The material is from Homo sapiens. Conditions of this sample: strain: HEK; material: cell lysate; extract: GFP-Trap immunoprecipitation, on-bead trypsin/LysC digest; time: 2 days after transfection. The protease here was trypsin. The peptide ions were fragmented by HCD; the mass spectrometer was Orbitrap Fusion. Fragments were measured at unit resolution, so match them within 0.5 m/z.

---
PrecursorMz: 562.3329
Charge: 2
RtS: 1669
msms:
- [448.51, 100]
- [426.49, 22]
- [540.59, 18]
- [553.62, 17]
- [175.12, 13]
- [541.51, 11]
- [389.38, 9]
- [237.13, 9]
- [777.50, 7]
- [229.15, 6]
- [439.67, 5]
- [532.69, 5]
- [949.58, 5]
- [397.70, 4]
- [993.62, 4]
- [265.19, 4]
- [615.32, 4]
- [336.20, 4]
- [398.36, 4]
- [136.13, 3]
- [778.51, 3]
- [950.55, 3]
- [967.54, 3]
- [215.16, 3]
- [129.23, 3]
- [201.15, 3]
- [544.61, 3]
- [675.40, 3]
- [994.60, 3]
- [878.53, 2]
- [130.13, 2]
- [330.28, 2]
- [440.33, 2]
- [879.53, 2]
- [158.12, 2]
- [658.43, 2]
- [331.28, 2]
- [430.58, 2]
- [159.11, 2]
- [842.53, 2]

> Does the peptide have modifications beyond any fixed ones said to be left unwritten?
Modifications to report: none.

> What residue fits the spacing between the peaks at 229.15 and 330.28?
Taking the difference yields 101.13, in agreement with threonine (T), residue mass 101.05.

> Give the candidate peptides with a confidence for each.
IDTPRPLVGR
Estimated confidence: very strong
Other contenders: none close

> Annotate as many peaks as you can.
{"y1-NH3": 158.12, "y1": 175.12, "a2": 201.15, "y2-NH3": 215.16, "b2": 229.15, "b3": 330.28, "y4-H2O": 426.49, "y8 2+": 448.51, "precursor-H2O 2+": 553.62, "y7-NH3": 777.50, "y7-NH3 13C": 778.51, "y8-NH3": 878.53, "b9": 949.58, "b9 13C": 950.55, "y9-NH3": 993.62, "y9-NH3 13C": 994.60}

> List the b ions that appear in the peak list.
b2, b3 and b9.

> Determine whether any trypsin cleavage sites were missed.
None.